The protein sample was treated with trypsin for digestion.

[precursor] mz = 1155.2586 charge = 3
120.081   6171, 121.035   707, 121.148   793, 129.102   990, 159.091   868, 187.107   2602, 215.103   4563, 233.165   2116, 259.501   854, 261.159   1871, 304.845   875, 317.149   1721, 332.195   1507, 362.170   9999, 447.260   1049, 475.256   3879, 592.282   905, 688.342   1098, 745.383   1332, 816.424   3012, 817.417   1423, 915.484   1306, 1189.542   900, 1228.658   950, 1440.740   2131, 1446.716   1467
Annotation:
immonium F 120.081
y1-H2O 129.102
a2 187.107
b2 215.103
y2 261.159
y3 332.195
b3 362.170
a4 447.260
b4 475.256
y7 745.383
y8 816.424
b8 817.417
y9 915.484
y12 1228.658
y14 1440.740
Candidate: DVFIVGADITEFVDNFKLPDAELVAGNLEANK
Confidence: 90%
Mods: none
Molecular formula: C157H243N37O51
Monoisotopic mass: 3462.7559 Da
Precursor mass error: -0.5 ppm
Matched intensity: 78%
Bond coverage: 11 of 31
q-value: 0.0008
Order not shown by the fragments: D1-V2, V5-D8, I9-L18, P19-D20, A21-L23, G26-E29, N31-K32